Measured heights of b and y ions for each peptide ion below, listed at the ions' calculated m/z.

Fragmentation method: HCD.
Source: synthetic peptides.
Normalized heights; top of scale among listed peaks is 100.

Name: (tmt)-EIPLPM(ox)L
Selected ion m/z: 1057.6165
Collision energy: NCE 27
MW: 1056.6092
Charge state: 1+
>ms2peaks
Mz 926.522 Int 18 <b6>; Mz 699.411 Int 8 <y6>
Mz 682.434 Int 100 <b4>; Mz 586.327 Int 40 <y5>
Mz 569.350 Int 10 <b3>; Mz 489.274 Int 3 <y4>
Mz 472.297 Int 93 <b2>; Mz 376.190 Int 54 <y3>
Mz 359.213 Int 17 <b1>
//

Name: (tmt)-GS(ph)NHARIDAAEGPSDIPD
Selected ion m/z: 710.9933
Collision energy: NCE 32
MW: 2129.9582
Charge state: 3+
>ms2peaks
Mz 950.941 Int 12 <b16^2>; Mz 894.399 Int 64 <b15^2>
Mz 744.843 Int 17 <b12^2>; Mz 716.333 Int 22 <b11^2>
Mz 651.811 Int 9 <b10^2>; Mz 616.293 Int 3 <b9^2>
Mz 580.774 Int 5 <b8^2>; Mz 466.719 Int 1 <b6^2>
Mz 454.190 Int 1 <b2>; Mz 344.182 Int 2 <y3>
Mz 231.098 Int 100 <y2>
//

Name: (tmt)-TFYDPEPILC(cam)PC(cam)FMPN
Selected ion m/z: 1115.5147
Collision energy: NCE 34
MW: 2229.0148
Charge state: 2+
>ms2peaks
Mz 1465.724 Int 22 <b10>; Mz 1305.693 Int 29 <b9>
Mz 1192.609 Int 28 <b8>; Mz 982.472 Int 54 <b6>
Mz 765.306 Int 8 <y6>; Mz 756.377 Int 100 <b4>
Mz 641.350 Int 12 <b3>; Mz 478.286 Int 7 <b2>
Mz 361.154 Int 14 <y3>; Mz 331.218 Int 5 <b1>
Mz 230.114 Int 85 <y2>; Mz 133.061 Int 6 <y1>
//

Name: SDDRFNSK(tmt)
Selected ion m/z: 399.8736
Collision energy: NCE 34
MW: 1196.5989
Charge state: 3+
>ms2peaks
Mz 735.306 Int 5 <b6>; Mz 724.419 Int 19 <y4>
Mz 621.263 Int 12 <b5>; Mz 577.351 Int 27 <y3>
Mz 555.791 Int 47 <y7^2>; Mz 498.277 Int 98 <y6^2>
Mz 474.194 Int 23 <b4>; Mz 463.308 Int 96 <y2>
Mz 440.764 Int 44 <y5^2>; Mz 376.276 Int 100 <y1>
Mz 203.066 Int 24 <b2>
//